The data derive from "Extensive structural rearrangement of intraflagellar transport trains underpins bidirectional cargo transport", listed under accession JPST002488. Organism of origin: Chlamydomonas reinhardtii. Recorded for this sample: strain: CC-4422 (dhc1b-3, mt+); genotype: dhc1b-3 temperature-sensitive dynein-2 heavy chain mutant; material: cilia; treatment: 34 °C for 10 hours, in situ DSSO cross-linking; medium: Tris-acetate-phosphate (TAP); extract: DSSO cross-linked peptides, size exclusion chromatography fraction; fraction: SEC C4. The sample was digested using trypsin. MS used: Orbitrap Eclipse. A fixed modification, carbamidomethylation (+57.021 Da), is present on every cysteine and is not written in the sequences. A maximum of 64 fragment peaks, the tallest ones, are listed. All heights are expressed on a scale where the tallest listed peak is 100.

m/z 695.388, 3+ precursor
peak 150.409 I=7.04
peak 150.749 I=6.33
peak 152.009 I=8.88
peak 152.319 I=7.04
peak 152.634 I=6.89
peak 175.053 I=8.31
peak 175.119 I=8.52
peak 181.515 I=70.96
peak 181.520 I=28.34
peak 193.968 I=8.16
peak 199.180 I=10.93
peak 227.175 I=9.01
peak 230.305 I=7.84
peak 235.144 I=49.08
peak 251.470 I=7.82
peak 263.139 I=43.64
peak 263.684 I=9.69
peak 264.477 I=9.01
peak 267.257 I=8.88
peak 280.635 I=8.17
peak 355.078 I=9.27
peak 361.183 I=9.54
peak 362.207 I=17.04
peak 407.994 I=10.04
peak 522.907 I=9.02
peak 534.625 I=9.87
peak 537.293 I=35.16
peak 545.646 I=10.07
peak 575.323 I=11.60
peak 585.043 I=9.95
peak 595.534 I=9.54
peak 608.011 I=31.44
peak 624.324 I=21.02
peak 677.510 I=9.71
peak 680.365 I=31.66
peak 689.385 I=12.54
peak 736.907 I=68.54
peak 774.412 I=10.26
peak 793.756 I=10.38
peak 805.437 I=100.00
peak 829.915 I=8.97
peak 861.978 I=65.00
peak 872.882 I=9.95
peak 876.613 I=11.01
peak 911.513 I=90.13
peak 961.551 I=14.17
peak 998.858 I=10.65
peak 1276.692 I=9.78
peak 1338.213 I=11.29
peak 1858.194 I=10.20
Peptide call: YVVLHLLLSEREVTAGER (confidence 0.90)
Calculated monoisotopic mass: 2083.1426 Da
Explained intensity: 55%
Cleavages seen: 7 of 17
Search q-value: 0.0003
From protein: Uncharacterized protein (CHLRE_06g305251v5, A0A2K3DR91)
Location: 699-716
Ion assignments:
175.119: y1
361.183: y3
680.365: y12(2+)
736.907: y13(2+)
805.437: y14(2+)
861.978: y15(2+)
911.513: y16(2+)
608.011: y16(3+)
263.139: b2
362.207: b3
235.144: a2
689.385: p-H2O(3+)
199.180: internal LL-CO
227.175: internal LL